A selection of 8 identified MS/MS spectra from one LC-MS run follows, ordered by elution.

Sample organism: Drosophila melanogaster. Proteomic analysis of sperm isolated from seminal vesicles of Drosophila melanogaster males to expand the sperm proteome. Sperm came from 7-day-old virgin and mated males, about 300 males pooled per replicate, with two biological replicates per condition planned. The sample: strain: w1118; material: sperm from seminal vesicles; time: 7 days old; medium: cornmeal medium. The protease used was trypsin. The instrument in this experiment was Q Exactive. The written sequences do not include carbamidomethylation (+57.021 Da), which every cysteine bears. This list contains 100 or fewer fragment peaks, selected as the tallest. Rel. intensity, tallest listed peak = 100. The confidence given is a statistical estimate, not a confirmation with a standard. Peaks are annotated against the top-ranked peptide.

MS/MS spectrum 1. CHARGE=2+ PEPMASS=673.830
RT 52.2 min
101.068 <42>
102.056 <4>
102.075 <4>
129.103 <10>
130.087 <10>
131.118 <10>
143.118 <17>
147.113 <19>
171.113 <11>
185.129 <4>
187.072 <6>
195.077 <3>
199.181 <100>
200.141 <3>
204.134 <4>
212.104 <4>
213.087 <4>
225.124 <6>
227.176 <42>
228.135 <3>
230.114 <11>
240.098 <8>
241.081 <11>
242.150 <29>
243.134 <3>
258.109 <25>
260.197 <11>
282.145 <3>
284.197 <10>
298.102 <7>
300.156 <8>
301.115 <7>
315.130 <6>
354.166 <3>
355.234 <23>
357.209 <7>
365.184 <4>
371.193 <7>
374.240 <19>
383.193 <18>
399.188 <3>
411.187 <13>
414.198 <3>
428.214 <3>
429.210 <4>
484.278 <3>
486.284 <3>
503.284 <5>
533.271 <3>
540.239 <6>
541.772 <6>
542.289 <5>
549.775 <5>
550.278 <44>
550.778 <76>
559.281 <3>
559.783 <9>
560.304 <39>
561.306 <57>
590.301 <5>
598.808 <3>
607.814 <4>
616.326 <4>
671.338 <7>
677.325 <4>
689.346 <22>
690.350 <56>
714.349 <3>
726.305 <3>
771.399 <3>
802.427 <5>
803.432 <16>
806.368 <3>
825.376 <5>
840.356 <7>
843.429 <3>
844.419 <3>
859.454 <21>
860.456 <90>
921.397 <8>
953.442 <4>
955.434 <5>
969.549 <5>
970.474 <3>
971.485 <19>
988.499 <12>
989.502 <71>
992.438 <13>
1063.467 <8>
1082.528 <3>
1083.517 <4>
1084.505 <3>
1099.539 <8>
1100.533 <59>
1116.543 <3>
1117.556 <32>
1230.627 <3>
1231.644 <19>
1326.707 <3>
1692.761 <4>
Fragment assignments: {"355.234": "b4", "147.113": "y1", "143.118": "a2", "992.438": "y10", "171.113": "b2", "130.087": "y1-NH3", "129.103": "y1-H2O", "284.197": "b3", "921.397": "y9", "1063.467": "y11", "590.301": "y6", "677.325": "y7", "102.056": "immonium E", "204.134": "y2", "533.271": "y5", "806.368": "y8"}
Best hit: GILAADESGPTMGK (0.90)
Mods: none; Intensity explained: 11%; Backbone bonds with an ion: 10 of 13; Stretches of unproven order: G1-I2, P10-M12

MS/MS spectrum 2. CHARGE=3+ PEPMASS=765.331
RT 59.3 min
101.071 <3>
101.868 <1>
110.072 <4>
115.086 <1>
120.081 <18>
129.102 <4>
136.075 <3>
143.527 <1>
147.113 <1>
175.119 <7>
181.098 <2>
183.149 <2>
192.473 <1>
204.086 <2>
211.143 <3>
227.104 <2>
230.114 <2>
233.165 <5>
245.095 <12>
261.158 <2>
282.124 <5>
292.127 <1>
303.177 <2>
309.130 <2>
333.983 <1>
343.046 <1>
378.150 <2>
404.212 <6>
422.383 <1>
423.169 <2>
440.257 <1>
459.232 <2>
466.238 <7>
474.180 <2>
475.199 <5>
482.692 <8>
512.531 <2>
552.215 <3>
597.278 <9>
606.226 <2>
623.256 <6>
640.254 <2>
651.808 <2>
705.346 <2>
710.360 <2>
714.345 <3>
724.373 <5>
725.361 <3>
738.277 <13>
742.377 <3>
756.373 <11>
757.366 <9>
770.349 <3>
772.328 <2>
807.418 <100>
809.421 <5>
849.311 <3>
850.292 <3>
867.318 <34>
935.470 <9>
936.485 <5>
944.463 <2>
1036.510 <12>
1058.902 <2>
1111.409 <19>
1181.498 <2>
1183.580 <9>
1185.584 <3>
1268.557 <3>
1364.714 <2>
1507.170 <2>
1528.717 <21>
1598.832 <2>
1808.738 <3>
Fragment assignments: {"807.418": "y6", "867.318": "b8", "1111.409": "b10", "120.081": "immonium F", "738.277": "b7", "245.095": "internal-PM[Oxidation]", "1036.510": "y8", "597.278": "y4", "1183.580": "y9", "935.470": "y7", "482.692": "b9 2+", "175.119": "y1", "466.238": "y3", "404.212": "y6 2+", "623.256": "b6", "110.072": "immonium H", "714.345": "y11 2+", "850.292": "b8-NH3", "849.311": "b8-H2O", "211.143": "internal-PL", "770.349": "y12-NH3 2+", "552.215": "b5", "101.071": "immonium Q", "136.075": "immonium Y", "303.177": "y2", "710.360": "y5", "230.114": "internal-TQ", "183.149": "internal-PL-CO", "705.346": "y11-H2O 2+", "227.104": "internal-EP", "606.226": "b6-NH3", "309.130": "b3", "423.169": "b4", "474.180": "b9-NH3 2+", "292.127": "internal-YQ"}
Best hit: NGHNEADEPM[Oxidation]FTQPLMYQR (0.90)
Mods: oxidation on M10; Intensity explained: 71%; Backbone bonds with an ion: 16 of 18; Protein match: 2-oxoglutarate dehydrogenase, mitochondrial (Ogdh2, Q95T35); Residues: 528-546; Organism: Drosophila melanogaster; Stretches of unproven order: N1-H3

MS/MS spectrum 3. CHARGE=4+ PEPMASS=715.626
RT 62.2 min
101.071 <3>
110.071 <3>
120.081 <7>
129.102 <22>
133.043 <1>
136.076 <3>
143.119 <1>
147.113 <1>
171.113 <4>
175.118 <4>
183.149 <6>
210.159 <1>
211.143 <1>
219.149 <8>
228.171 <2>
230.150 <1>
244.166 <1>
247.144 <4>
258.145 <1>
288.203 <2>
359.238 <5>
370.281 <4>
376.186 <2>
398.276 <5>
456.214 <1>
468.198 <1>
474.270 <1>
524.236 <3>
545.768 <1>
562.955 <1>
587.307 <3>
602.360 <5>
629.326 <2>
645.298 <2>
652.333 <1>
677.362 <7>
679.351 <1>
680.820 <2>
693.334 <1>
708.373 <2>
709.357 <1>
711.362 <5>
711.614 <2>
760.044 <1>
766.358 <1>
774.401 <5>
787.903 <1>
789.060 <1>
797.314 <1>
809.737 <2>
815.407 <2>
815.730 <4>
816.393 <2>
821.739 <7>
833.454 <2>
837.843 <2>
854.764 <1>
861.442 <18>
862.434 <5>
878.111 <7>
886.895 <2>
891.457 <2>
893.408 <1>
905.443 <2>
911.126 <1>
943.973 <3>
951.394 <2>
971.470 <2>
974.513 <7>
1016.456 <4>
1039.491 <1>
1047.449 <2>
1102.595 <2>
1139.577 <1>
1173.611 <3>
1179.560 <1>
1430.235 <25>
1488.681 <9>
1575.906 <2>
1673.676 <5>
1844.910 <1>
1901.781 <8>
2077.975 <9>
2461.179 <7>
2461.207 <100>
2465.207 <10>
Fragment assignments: {"1430.235": "parent 2+", "861.442": "y8", "2077.975": "y18", "878.111": "y24 3+", "974.513": "y9", "602.360": "y5", "359.238": "y3", "398.276": "b4", "711.362": "parent-NH3 4+", "774.401": "y7", "175.118": "y1", "370.281": "a4", "587.307": "y11 2+", "1173.611": "y11", "110.071": "immonium H", "101.071": "immonium Q", "711.614": "parent-NH3 4+ iso1", "228.171": "b2", "629.326": "b17 3+", "708.373": "y13 2+", "1102.595": "y10", "833.454": "y15 2+", "258.145": "internal-ISG", "911.126": "y25 3+", "760.044": "y20 3+", "1039.491": "y18 2+", "133.043": "immonium C(cam)", "211.143": "b2-NH3", "1139.577": "y20 2+", "693.334": "y18 3+", "210.159": "b2-H2O", "562.955": "b15 3+", "474.270": "y4", "789.060": "y21 3+"}
Best hit: KVAVPSTVHCDHLIEAQISGDKDLAR (0.99)
Mods: only the fixed ones; Intensity explained: 33%; Backbone bonds with an ion: 17 of 25; Protein match: Aconitate hydratase, mitochondrial (mAcon2, Q8T4D6); Residues: 115-140; Organism: Drosophila melanogaster; Stretches of unproven order: A3-V4, T7-V8, H9-D11, H12-L13, I14-E15, G20-D21, L24-A25

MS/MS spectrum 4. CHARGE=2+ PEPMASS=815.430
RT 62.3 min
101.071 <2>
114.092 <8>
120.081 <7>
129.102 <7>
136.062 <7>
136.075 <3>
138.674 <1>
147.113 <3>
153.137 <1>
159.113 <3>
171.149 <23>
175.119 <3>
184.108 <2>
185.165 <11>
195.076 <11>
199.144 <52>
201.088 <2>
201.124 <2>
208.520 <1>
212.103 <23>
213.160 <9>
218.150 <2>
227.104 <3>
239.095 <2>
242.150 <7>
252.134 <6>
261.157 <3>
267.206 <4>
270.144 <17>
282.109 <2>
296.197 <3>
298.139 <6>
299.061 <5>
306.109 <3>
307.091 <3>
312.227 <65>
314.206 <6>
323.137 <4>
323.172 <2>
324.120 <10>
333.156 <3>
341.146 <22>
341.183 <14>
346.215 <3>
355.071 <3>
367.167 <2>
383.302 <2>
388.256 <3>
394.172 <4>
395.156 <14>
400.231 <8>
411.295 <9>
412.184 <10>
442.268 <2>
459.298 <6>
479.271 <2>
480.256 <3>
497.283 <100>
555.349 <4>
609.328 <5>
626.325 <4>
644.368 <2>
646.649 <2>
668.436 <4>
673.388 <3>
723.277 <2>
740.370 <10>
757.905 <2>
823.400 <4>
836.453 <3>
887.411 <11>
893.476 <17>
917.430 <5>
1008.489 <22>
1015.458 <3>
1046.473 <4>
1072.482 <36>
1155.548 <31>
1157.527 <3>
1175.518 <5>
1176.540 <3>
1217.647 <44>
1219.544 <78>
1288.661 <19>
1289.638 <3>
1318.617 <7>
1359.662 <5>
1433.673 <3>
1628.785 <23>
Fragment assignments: {"497.283": "y5", "1219.544": "y11", "312.227": "b3", "199.144": "b2", "1072.482": "y10", "1155.548": "y11-CH4SO", "171.149": "a2", "1008.489": "y10-CH4SO", "887.411": "y8", "185.165": "internal-VL-CO", "740.370": "y7", "411.295": "b4", "213.160": "internal-VL", "400.231": "y4", "120.081": "immonium F", "1318.617": "y12", "459.298": "internal-VLVF", "252.134": "internal-PPG", "626.325": "y6", "823.400": "y8-CH4SO", "175.119": "y1", "480.256": "y5-NH3", "227.104": "internal-EP", "1015.458": "y9", "333.156": "internal-FGQ", "383.302": "a4", "323.172": "internal-PPGA", "101.071": "immonium Q"}
Best hit: VVLVFGQM[Oxidation]NEPPGAR (0.90)
Mods: oxidation on M8; Intensity explained: 57%; Backbone bonds with an ion: 11 of 14; Protein match: ATP synthase subunit beta (ATPsynbetaL, Q8T4C4); Residues: 309-323; Organism: Drosophila melanogaster; Stretches of unproven order: P12-A14
Looks chimeric with: NPEAPNIGYELNVAK, 2+, precursor 814.92. Ions: y1 147.113, b2 212.103, y2 218.150, b3 341.146, b4 412.184, y6 673.388, y7 836.453, y8 893.476, y11 1217.647

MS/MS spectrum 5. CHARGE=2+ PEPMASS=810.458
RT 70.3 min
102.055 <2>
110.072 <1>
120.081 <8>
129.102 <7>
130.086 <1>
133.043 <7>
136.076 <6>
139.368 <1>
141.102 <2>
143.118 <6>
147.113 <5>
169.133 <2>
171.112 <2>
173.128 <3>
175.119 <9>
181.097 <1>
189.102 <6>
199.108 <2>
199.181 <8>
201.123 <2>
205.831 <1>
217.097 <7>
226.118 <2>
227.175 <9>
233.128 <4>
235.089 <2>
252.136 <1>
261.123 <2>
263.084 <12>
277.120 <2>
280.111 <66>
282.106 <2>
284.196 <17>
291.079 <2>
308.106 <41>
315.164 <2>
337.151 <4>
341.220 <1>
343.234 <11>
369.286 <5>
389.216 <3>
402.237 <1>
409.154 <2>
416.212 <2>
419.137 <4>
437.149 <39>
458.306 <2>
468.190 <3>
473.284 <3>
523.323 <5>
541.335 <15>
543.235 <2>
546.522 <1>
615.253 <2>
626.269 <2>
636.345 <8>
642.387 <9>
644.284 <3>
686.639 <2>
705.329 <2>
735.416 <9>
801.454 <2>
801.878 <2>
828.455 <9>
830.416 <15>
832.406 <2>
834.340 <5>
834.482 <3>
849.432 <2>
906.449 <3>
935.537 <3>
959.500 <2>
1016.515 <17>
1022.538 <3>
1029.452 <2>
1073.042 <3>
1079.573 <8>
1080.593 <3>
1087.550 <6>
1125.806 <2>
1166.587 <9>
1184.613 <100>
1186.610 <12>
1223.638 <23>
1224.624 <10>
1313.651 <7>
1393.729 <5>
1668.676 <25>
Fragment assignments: {"1223.638": "y12", "284.196": "b3", "541.335": "b6", "735.416": "y6", "175.119": "y1", "227.175": "b2", "199.181": "a2", "1079.573": "y10", "636.345": "y5", "136.076": "immonium Y", "1393.729": "y14", "523.323": "b6-H2O", "834.482": "y7", "935.537": "y8", "473.284": "y4", "801.454": "parent-H2O 2+"}
Best hit: ILGIGSGSTVVYAVQR (0.99)
Mods: none; Intensity explained: 19%; Backbone bonds with an ion: 10 of 15; Stretches of unproven order: G5-S6, G7-S8, A13-Q15
Looks chimeric with: CFEPAGMWTPTPVK, 2+, precursor 810.88. Ions: y1 147.113, b2 308.106, y3 343.234, b3 437.149, y7 828.455, y8 959.500, y11 1184.613, y12 1313.651

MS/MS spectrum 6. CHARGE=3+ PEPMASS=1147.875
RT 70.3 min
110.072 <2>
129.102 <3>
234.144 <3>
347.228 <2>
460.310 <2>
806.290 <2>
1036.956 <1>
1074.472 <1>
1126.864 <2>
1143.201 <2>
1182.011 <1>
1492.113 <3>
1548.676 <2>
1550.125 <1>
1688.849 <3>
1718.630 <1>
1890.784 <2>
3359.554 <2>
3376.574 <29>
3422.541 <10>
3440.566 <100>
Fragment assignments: {"129.102": "y1-H2O", "234.144": "y2", "1688.849": "y18", "460.310": "y4", "347.228": "y3", "806.290": "b7", "1890.784": "b16", "110.072": "immonium H", "1036.956": "b18-H2O 2+", "1182.011": "b22 2+", "1074.472": "b19 2+"}
Best hit: KESEGCDCLQGFQLTHSLGGGTGSGM[Oxidation]GTLLISK (0.90)
Mods: oxidation on M26; Intensity explained: 12%; Backbone bonds with an ion: 8 of 32; Protein match: Tubulin beta-2 chain (betaTub85D, P61857); Residues: 122-154; Organism: Drosophila melanogaster; Stretches of unproven order: K1-D7, C8-T15, S17-G19, G20-T22, G23-L29, S32-K33

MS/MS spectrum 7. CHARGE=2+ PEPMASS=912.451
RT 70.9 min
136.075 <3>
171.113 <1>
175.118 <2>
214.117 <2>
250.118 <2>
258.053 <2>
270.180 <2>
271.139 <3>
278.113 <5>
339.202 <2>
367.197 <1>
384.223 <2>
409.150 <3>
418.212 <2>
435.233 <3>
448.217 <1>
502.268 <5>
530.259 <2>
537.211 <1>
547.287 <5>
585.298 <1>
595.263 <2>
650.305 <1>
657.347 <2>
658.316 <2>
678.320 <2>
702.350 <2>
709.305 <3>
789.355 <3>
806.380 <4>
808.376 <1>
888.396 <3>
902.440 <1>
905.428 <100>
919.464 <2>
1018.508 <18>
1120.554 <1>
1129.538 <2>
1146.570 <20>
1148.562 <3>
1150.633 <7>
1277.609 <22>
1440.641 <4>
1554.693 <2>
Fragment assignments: {"905.428": "y7", "1277.609": "y10", "1146.570": "y9", "1018.508": "y8", "278.113": "internal-NY", "547.287": "b5", "806.380": "b7", "709.305": "y5", "888.396": "y7-NH3", "435.233": "y3", "271.139": "internal-GVN", "409.150": "internal-NYM", "789.355": "b7-NH3", "136.075": "immonium Y", "339.202": "internal-QIP", "678.320": "b6", "530.259": "b5-NH3", "595.263": "y4", "250.118": "internal-NY-CO", "175.118": "y1", "270.180": "b3", "919.464": "b8", "1129.538": "y9-NH3", "384.223": "b4", "418.212": "y3-NH3", "214.117": "internal-VN", "902.440": "b8-NH3", "171.113": "b2", "367.197": "b4-NH3", "808.376": "y6", "537.211": "internal-NYMQ"}
Best hit: LGVNYMQIPVNCPYR (0.99)
Mods: only the fixed ones; Intensity explained: 87%; Backbone bonds with an ion: 12 of 14; Stretches of unproven order: L1-G2, P13-Y14

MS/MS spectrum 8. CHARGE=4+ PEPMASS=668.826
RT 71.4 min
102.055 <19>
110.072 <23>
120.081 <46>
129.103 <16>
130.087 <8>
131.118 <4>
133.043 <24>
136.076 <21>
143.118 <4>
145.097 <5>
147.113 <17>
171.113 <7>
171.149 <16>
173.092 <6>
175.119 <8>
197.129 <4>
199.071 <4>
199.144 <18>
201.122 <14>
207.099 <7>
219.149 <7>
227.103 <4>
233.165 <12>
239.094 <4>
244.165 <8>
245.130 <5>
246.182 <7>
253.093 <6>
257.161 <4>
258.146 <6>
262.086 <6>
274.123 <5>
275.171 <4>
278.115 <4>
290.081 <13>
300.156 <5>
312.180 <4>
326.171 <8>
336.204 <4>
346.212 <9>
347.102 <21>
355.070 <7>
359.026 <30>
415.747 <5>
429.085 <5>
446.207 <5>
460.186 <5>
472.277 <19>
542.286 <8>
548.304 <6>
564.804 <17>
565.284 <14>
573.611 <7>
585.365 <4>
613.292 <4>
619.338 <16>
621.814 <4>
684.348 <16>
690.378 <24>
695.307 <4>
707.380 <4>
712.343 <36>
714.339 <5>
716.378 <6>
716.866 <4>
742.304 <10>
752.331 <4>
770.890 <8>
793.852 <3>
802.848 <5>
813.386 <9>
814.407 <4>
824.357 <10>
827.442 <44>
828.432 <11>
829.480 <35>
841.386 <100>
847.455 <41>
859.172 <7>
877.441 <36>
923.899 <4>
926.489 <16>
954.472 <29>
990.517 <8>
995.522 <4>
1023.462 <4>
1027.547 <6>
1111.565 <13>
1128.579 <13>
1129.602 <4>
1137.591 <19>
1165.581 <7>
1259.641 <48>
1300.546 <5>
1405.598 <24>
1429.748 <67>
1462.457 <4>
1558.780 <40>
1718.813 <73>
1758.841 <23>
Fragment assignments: {"841.386": "b7", "1718.813": "y16", "1429.748": "y14", "1259.641": "y12", "120.081": "immonium F", "827.442": "y8", "1558.780": "y15", "712.343": "b6", "954.472": "b8", "133.043": "immonium C(cam)", "690.378": "y7", "110.072": "immonium H", "347.102": "internal-CEG", "102.055": "immonium E", "199.144": "b2", "147.113": "y1", "564.804": "y11 2+", "619.338": "y6", "684.348": "a6", "171.149": "a2", "926.489": "y9", "129.103": "y1-H2O", "201.122": "internal-TV", "1111.565": "y11-NH3", "290.081": "internal-CE", "824.357": "b7-NH3", "813.386": "a7", "130.087": "y1-NH3", "770.890": "y15-H2O 2+", "171.113": "internal-GL", "573.611": "y16 3+", "173.092": "internal-AT", "548.304": "y5", "258.146": "y2-NH3", "262.086": "internal-CE-CO", "253.093": "internal-HD", "1027.547": "y10", "145.097": "internal-AT-CO", "274.123": "internal-IC", "300.156": "internal-EGL", "245.130": "internal-LM", "460.186": "internal-ICEG", "1300.546": "b11", "143.118": "internal-GL-CO", "695.307": "b6-NH3", "336.204": "b3", "621.814": "y12-NH3 2+", "275.171": "y2", "257.161": "y2-H2O"}
Best hit: VVHDNFEICEGLMTTVHAATATQK (0.99)
Mods: only the fixed ones; Intensity explained: 64%; Backbone bonds with an ion: 18 of 23; Protein match: Glyceraldehyde-3-phosphate dehydrogenase (Gapdh3, Q7JY07); Residues: 161-184; Organism: Drosophila melanogaster; Stretches of unproven order: D4-F6, T20-T22
Looks chimeric with: DDLM[Oxidation]EHFHHINPTNQPFLPEVK, 4+, precursor 669.32. Ions: y2 246.182, y4 472.277, y5 585.365, y7 829.480, b11 1405.598